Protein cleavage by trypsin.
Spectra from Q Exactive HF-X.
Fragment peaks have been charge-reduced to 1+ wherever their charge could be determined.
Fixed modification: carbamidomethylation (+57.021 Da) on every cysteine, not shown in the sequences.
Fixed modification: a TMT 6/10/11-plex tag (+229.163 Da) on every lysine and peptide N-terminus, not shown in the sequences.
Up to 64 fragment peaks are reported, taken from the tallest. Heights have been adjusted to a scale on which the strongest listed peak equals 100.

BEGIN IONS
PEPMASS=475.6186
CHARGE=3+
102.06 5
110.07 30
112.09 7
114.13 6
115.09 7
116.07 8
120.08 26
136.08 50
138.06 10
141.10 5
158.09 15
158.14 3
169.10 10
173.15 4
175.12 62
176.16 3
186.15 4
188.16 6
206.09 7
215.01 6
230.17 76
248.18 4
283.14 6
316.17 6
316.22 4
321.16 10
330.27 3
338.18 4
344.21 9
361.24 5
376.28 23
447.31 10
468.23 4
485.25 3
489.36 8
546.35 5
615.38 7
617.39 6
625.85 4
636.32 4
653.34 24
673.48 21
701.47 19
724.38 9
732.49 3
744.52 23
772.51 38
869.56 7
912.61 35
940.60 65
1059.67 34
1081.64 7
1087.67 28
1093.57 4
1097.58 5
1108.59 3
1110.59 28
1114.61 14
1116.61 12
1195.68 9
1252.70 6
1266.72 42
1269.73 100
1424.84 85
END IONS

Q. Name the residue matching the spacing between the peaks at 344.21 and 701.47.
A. The interval measures 357.26 and matches lysine (K) with a TMT 6/10/11-plex tag, residue mass 357.26.

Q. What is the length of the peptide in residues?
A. 8 residues long.

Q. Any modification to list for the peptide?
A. No reportable modification.

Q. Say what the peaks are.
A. Imm-R-17 = 112.09; Imm-F = 120.08; Imm-Y = 136.08; y1-17 = 158.09; y1 = 175.12; whole tag = 230.17; internal PAF = 316.17; a1 = 316.22; y2-17 = 321.16; y2 = 338.18; b1 = 344.21; y3-17 = 468.23; y3 = 485.25; y5-17 = 636.32; y5 = 653.34; a2 = 673.48; b2 = 701.47; y6 = 724.38; a3 = 744.52; b3 = 772.51; b4 = 869.56; a5 = 912.61; b5 = 940.60; a6 = 1059.67; y7 = 1081.64; b6 = 1087.67; parent = 1424.84

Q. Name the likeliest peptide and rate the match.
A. {"NKAPAFYR": "99%"}

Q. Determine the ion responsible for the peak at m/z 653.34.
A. Identity of m/z 653.34: y5 - the last 5 residues (PAFYR), charge 1+.